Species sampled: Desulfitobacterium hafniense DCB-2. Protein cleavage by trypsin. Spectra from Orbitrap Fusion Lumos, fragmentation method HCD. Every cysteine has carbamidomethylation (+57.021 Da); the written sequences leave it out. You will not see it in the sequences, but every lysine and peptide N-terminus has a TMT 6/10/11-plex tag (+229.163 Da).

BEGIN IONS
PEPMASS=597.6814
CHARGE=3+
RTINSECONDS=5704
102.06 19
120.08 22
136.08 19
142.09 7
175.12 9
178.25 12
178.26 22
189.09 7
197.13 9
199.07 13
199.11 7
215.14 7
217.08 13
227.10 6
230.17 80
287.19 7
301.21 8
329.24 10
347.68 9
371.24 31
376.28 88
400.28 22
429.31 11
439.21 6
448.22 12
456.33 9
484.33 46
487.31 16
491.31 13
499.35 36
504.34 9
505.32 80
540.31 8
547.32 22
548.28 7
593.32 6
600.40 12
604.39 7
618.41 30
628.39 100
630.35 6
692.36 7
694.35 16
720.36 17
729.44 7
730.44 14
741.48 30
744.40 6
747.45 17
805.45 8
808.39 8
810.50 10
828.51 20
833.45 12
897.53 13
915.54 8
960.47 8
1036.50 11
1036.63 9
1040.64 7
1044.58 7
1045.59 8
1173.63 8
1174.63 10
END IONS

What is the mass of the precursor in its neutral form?
It is 1790.022 Da, since (m/z − 1.00728) × 3 gives that value.

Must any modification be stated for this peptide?
None to report.

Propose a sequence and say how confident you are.
GLVELSSEELEK (confidence 99%)

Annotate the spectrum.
{"immonium E": 102.06, "SE-CO internal": 189.09, "SE-H2O internal": 199.07, "SE internal": 217.08, "whole tag": 230.17, "b1": 287.19, "y1": 376.28, "b2": 400.28, "y2-H2O": 487.31, "b3": 499.35, "y2": 505.32, "y3-H2O": 600.40, "y3": 618.41, "b4": 628.39, "y4-H2O": 729.44, "b5": 741.48, "y4": 747.45, "b6-H2O": 810.50, "b6": 828.51, "b7-H2O": 897.53, "b7": 915.54, "b8": 1044.58, "b8 isotope": 1045.59, "b9": 1173.63, "b9 isotope": 1174.63}

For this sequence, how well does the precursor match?
The m/z calculates to 597.6766, so the error is +8.1 ppm.

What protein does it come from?
Glutamate 5-kinase (proB, Q24XR7), residues 326 to 337.

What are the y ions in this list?
y1, y2, y3 and y4.